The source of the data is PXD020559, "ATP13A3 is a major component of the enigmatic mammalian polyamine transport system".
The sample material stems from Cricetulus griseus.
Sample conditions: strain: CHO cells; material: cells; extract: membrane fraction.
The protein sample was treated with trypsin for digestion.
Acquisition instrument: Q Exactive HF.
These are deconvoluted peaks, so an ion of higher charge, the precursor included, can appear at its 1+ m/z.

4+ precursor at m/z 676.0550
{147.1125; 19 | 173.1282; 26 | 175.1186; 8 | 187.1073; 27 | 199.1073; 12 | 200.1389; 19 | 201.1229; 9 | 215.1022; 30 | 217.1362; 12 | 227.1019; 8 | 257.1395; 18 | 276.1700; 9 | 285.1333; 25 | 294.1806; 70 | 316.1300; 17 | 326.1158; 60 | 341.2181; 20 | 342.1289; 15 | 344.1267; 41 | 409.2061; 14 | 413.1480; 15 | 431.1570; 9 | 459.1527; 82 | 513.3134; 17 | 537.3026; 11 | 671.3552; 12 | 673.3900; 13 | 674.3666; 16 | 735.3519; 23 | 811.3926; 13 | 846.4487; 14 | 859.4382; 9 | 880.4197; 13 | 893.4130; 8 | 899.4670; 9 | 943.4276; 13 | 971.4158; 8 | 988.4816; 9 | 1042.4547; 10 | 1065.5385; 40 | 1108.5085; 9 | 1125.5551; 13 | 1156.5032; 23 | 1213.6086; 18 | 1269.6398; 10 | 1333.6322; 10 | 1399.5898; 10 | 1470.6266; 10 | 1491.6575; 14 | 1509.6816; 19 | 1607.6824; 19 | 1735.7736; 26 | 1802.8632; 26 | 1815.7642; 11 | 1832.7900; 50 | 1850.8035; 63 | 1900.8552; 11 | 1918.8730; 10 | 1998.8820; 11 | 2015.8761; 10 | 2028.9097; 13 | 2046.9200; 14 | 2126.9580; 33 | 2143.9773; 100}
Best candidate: C[Pyro-carbamidomethyl]TVDVPEDLREAC[Carbamidomethyl]ANENAHKDFK
Confidence: 0.70
Precursor neutral mass: 2700.191 Da
Annotated peaks:
147.1125,y_1
173.1282,int(TV-CO)
187.1073,int(VD-CO)
199.1073,int(PE-CO)
201.1229,int(TV)
215.1022,int(VD)
227.1019,int(PE)
276.1700,y_2-H2O
294.1806,y_2
316.1300,a_3
326.1158,b_3-H2O
342.1289,int(PED)
344.1267,b_3
409.2061,y_3
431.1570,a_4
459.1527,b_4
537.3026,y_4
674.3666,y_5
859.4382,y_7
893.4130,y_15-NH3++
988.4816,y_8
1802.8632,y_15
1900.8552,y_16-NH3
2028.9097,y_17-H2O
2046.9200,y_17
2126.9580,y_18-NH3
2143.9773,y_18